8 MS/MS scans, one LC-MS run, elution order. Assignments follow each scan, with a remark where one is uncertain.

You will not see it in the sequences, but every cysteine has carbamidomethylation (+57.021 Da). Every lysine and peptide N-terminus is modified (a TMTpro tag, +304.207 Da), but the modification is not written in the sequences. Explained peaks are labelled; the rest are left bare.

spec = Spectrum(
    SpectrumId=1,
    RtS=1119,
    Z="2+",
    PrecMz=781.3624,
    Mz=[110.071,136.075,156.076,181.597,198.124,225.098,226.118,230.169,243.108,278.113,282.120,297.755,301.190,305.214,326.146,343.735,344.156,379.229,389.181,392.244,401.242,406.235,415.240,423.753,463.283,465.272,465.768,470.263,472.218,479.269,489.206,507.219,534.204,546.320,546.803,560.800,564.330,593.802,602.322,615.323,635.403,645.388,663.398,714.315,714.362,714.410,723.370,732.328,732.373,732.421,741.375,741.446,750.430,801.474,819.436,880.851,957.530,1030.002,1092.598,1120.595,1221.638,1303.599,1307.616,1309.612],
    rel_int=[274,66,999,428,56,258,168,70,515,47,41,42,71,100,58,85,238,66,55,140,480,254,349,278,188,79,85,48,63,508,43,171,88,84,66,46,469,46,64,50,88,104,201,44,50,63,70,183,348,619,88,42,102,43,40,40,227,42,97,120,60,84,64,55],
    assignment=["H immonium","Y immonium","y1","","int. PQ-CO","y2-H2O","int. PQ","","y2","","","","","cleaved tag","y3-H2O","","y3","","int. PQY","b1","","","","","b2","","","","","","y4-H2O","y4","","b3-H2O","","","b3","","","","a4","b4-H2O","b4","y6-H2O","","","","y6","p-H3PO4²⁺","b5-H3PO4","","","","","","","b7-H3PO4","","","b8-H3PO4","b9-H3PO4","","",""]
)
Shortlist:
* SATVS(ph)PQYTSH, probability 0.99
Elemental formula: C58[13C]7H102N15[15N]2O25P
Monoisotopic mass: 1560.7146 Da
Precursor mass error: -2.8 ppm
Protein: Sorbin and SH3 domain containing 1 (Sorbs1, A0A5F8MPJ2)
Organism: Mus musculus
Residues the ladder does not order: P6-Q7

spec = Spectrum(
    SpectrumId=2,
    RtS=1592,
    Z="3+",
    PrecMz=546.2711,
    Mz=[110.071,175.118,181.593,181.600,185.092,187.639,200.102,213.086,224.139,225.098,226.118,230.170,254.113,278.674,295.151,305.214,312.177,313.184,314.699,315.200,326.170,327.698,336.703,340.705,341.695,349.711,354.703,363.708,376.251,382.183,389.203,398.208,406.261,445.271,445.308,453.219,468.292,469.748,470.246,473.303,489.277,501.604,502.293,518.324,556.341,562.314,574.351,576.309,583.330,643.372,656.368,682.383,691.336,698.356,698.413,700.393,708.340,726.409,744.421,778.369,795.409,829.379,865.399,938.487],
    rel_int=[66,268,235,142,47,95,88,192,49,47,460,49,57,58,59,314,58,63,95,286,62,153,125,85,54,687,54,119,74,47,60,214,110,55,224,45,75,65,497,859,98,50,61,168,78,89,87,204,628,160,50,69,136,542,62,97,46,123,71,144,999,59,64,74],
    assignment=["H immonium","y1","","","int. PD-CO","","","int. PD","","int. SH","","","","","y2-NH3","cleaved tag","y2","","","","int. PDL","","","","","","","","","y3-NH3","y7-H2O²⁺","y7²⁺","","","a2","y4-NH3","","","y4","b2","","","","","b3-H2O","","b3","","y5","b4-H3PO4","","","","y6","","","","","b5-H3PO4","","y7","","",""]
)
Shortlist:
* PATS(ph)TPDLASHR, probability 0.50
* PATST(ph)PDLASHR, probability 0.40
* PAT(ph)STPDLASHR, probability 0.05
The site of the modification is ambiguous.

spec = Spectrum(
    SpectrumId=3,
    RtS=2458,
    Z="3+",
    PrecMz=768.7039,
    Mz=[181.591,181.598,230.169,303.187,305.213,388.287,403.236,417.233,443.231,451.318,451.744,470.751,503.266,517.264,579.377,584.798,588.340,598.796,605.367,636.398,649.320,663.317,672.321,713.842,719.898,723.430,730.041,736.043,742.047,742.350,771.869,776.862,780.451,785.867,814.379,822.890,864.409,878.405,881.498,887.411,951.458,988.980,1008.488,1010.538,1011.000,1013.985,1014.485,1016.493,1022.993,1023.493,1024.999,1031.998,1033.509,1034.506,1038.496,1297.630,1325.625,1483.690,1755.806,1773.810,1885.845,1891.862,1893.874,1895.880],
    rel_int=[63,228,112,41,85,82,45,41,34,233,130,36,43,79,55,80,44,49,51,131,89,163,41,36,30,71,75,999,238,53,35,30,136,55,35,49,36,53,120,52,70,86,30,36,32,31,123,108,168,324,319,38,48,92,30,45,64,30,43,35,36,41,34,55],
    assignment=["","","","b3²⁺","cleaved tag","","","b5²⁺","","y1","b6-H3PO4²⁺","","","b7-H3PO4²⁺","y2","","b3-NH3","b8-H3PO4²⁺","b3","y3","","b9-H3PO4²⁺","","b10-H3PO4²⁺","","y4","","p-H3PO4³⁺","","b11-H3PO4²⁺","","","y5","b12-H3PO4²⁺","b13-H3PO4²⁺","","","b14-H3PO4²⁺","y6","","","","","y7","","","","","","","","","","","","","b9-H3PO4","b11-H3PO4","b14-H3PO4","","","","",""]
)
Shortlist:
* GSRPMS(ph)MYETGSGQK, probability 0.99
Elemental formula: C81[13C]14H157N22[15N]4O33PS2
Monoisotopic mass: 2303.0936 Da
Precursor mass error: -1.6 ppm
Protein: ARF GTPase-activating protein GIT2 (Git2, Q9JLQ2)
Organism: Mus musculus
Residues the ladder does not order: G1-R3, P4-M5, S6-Y8

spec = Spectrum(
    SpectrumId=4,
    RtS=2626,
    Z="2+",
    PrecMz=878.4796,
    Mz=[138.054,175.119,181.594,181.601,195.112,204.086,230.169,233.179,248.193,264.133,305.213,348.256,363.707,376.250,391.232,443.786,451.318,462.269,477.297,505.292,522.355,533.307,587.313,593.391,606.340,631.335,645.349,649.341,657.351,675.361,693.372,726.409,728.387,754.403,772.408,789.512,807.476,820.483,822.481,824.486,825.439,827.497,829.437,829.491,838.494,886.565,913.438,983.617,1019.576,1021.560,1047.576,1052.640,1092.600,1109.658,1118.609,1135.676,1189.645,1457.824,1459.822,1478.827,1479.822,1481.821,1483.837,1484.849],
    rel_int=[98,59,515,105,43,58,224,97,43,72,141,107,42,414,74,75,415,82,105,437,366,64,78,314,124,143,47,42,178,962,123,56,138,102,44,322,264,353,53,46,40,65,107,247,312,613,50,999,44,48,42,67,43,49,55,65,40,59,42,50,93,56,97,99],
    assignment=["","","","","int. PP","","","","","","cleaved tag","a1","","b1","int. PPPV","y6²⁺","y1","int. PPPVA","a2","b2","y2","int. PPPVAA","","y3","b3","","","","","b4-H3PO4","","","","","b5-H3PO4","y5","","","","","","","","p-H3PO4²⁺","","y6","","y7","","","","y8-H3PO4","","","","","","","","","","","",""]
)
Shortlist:
* AETS(ph)PPPVAAK, probability 0.99
Elemental formula: C63[13C]14H129N14[15N]4O25P
Monoisotopic mass: 1754.9465 Da
Precursor mass error: -1.1 ppm
Protein: Cordon-bleu protein-like 1 (Cobll1, Q3UMF0)
Organism: Mus musculus
Residues the ladder does not order: P7-V8

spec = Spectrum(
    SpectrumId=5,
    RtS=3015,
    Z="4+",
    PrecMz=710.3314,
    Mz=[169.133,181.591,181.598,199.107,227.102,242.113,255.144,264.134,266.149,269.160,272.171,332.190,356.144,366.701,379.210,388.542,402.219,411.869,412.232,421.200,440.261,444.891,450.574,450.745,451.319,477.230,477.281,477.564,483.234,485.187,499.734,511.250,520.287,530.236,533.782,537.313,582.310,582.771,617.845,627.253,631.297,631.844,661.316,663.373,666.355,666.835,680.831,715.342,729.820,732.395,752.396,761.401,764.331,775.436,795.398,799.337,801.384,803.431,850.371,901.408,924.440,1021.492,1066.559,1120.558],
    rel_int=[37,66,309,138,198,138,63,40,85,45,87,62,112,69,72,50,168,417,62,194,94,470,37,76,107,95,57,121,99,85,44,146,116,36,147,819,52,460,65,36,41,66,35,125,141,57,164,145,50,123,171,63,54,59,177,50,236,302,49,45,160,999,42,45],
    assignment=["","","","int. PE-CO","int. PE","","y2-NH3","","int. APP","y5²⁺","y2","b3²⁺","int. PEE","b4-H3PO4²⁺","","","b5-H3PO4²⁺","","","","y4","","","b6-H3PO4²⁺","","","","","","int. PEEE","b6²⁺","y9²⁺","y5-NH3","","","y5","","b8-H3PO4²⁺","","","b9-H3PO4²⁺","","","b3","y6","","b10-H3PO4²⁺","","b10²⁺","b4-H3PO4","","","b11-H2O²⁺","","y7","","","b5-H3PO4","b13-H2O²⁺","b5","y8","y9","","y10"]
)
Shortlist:
* RSDS(ph)APPS(ph)PVSATVPEEEPPAPR at M+1, probability 0.98
Elemental formula: C109[13C]7H188N30[15N]2O46P2
Monoisotopic mass: 2836.3006 Da
Protein: Junctophilin-2 (Jph2, Q9ET78)
Organism: Mus musculus
Residues the ladder does not order: R1-D3, S4-A5, P7-V10, S11-T13, P20-A21, P22-R23

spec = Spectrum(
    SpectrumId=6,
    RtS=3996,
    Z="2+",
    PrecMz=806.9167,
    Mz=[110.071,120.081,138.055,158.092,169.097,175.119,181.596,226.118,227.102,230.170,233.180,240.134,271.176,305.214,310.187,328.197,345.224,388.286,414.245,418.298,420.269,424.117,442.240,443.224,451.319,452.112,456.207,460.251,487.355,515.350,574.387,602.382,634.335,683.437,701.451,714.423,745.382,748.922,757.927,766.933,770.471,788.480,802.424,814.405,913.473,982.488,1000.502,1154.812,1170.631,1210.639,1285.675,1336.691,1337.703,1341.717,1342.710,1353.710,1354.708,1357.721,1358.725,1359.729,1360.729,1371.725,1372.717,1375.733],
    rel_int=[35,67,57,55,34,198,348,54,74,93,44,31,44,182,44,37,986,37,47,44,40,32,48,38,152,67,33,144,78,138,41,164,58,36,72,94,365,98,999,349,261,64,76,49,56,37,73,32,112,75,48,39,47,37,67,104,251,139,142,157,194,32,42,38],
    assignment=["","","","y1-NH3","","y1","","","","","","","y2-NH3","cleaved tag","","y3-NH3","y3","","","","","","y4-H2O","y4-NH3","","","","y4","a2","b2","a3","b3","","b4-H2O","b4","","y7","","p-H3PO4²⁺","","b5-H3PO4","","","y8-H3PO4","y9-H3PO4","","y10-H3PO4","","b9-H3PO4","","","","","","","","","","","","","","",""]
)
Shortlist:
* PLSVS(ph)PSTDGLR, probability 0.98
Elemental formula: C60[13C]7H115N16[15N]2O25P
Monoisotopic mass: 1611.8194 Da
Precursor mass error: -0.3 ppm
Residues the ladder does not order: P1-L2, P6-T8, G10-L11

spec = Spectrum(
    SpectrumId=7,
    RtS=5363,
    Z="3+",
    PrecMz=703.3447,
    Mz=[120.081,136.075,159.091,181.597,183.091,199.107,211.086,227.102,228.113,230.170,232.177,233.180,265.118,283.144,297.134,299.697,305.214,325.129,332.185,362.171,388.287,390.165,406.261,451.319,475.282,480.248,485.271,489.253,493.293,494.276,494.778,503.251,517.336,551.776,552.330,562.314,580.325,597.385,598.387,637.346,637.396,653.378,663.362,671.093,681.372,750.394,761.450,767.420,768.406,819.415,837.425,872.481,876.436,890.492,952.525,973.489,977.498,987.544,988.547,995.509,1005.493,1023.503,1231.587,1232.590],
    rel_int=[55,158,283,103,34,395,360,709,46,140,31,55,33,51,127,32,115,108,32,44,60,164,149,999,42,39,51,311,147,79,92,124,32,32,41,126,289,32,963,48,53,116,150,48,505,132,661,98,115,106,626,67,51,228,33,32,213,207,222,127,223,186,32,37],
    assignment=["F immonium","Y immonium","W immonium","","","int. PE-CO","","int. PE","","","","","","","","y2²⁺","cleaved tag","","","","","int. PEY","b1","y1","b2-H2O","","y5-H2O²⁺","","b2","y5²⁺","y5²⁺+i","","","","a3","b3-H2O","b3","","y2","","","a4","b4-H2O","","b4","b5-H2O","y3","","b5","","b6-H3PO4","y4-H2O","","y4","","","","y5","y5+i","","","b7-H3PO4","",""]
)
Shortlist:
* TSSTSS(ph)WPEYFK, probability 0.95
Elemental formula: C81[13C]14H141N16[15N]4O31P
Monoisotopic mass: 2107.0160 Da
Precursor mass error: -1.8 ppm
Protein: Isoform 3 of Titin (Ttn, A2ASS6-3)
Organism: Mus musculus
Residues the ladder does not order: S6-W7

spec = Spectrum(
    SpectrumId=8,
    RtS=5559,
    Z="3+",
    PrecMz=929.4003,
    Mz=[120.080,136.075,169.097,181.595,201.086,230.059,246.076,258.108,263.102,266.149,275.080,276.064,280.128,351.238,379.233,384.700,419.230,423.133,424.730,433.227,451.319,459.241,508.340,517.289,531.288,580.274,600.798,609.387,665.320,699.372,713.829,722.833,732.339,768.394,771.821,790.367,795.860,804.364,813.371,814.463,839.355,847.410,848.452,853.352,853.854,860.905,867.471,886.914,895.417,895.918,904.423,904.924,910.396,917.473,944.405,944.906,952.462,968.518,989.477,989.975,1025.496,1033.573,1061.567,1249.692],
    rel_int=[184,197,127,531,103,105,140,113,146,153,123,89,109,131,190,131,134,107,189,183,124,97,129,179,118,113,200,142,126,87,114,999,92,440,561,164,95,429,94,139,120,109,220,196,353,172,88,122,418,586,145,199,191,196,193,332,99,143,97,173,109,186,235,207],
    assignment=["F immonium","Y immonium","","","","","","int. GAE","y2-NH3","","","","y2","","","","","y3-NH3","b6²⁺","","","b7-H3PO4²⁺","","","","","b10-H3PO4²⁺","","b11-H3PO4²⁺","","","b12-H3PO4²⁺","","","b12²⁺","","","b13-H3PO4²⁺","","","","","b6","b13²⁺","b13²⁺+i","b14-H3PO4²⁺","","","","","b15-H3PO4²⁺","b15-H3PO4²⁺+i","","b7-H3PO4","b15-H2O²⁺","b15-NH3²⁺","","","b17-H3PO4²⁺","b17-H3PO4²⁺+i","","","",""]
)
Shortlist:
* RGTGGDS(ph)GPEEDYLSLGAEACNF, probability 0.90
Elemental formula: C107[13C]7H174N29[15N]2O46PS
Monoisotopic mass: 2785.1863 Da
Precursor mass error: -2.6 ppm
Protein: Synaptopodin-2 (Synpo2, Q91YE8)
Organism: Mus musculus
Residues the ladder does not order: R1-D6, S7-D12, L14-C21, N22-F23

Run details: The sample analysed here came from Mus musculus. Urea lysis, reduction/alkylation, Lys-C/trypsin digestion, TMT16plex (heart, kidney) or TMT11plex (liver) labelling with pooled reference channel, Fe-NTA phosphopeptide enrichment; nanoLC on Orbitrap Eclipse/Lumos, SPS-MS3, FAIMS. Sample details: strain: Collaborative Cross strains (mixed in multiplex); material: heart; treatment: fasted 6 hours; extract: Fe-NTA phosphopeptide enrichment; multiplexed samples: male and female mice of 58 Collaborative Cross strains plus pooled reference. Proteins were proteolysed with trypsin. Fragmented using HCD.